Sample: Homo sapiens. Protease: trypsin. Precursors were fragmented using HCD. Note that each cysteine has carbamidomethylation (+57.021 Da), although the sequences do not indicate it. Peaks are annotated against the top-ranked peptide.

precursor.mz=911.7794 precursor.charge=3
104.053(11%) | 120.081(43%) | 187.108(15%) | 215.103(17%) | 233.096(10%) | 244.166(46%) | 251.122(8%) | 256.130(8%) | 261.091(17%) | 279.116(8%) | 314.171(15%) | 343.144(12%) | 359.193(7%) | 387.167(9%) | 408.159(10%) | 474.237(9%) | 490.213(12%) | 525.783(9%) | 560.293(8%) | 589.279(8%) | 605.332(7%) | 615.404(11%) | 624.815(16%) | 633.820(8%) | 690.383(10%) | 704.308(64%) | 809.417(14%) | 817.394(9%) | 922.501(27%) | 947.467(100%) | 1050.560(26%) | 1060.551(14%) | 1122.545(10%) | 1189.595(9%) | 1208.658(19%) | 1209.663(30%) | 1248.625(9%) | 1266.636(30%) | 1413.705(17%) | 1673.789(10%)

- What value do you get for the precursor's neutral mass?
  Neutral mass = 3 × (m/z − 1.00728) = 2732.316 Da.

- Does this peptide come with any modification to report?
  The answer is no.

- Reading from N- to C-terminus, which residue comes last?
  Lysine (K)

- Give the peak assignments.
  y2 at 244.166 | y3 at 359.193 | y5 at 605.332 | y8 at 947.467 | y8^2 at 474.237 | y9 at 1060.551 | y10 at 1189.595 | b2 at 215.103 | b3 at 314.171 | b8 at 809.417 | b9 at 922.501 | b10 at 1050.560 | b10^2 at 525.783 | b12 at 1266.636 | b12^2 at 633.820 | b13 at 1413.705 | b15 at 1673.789 | y19-18^2 at 1122.545 | b11-18^2 at 560.293 | b12-18 at 1248.625 | b12-18^2 at 624.815 | a2 at 187.108 | int(ME-28) at 233.096 | int(FM-28) at 251.122 | int(ME) at 261.091 | int(FM) at 279.116 | int(PMN) at 343.144 | int(EFM) at 408.159 | int(PMNF) at 490.213 | int(PMNFV) at 589.279 | int(PMNFVD) at 704.308 | immonium M at 104.053 | immonium F at 120.081

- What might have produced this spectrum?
  DVVASSHLLQSEFMEIPMNFVDPK [99%]